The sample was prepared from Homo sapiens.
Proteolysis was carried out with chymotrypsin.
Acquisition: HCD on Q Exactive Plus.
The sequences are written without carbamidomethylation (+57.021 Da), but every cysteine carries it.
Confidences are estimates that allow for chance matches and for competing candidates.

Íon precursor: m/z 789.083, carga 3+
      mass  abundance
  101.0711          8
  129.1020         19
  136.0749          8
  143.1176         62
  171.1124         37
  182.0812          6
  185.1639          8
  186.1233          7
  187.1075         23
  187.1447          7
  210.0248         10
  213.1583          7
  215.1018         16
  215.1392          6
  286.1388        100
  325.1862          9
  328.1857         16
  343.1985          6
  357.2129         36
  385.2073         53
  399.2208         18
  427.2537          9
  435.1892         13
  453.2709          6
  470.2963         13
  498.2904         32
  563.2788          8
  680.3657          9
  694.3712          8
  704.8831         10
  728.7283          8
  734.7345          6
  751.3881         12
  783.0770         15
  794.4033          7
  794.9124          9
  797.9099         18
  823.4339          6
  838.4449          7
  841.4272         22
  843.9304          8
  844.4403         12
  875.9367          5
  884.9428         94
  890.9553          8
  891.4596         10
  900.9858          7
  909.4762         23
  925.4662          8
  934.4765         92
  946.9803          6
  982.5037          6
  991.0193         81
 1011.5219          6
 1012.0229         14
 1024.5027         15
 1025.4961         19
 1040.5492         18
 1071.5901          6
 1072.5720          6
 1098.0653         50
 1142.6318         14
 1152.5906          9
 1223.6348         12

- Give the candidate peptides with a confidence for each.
  AVDVLVSSGEGKAKDAGQRTTIY
Confidence: 0.99

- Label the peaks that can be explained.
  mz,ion
182.0812,y1 +Y
838.4449,y7
909.4762,y8 +A
1024.5027,y9 +D
1152.5906,y10 +K
1223.6348,y11 +A
704.8831,y13^2 +GK
797.9099,y15^2 +GE
841.4272,y16^2 +S
884.9428,y17^2 +S
934.4765,y18^2 +V
991.0193,y19^2 +L
1040.5492,y20^2 +V
1098.0653,y21^2 +D
171.1124,b2 +AV
286.1388,b3 +D
385.2073,b4 +V
498.2904,b5 +L
891.4596,y8-18
875.9367,y17-18^2
925.4662,y18-18^2
982.5037,y19-17^2
143.1176,a2
357.2129,a4
470.2963,a5
783.0770,parent-18^3
185.1639,VL-28 internal
186.1233,GK internal
187.1075,VS internal
187.1447,TI-28 internal
213.1583,VL internal
215.1018,VD internal
215.1392,TI internal
328.1857,DVL internal
427.2537,VDVL internal
101.0711,imm Q
136.0749,imm Y

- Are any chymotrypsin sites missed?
  1, located after L5.